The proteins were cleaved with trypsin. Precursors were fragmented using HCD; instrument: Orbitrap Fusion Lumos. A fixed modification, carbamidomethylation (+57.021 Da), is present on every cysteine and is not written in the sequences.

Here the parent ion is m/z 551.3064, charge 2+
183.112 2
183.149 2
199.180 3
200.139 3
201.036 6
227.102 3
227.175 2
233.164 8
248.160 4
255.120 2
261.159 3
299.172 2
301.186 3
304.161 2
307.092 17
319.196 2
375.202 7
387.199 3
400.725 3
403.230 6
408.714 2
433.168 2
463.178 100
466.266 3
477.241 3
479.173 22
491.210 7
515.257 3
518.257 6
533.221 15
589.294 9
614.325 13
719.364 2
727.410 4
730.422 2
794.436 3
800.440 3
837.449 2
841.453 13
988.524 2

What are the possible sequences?
LFNIVQPDR
Confidence: very strong, 99%
Close rivals: nothing close

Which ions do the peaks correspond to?
233.164 = a2, 261.159 = b2, 375.202 = b3, 387.199 = y3, 515.257 = y4, 614.325 = y5, 727.410 = y6, 841.453 = y7, 988.524 = y8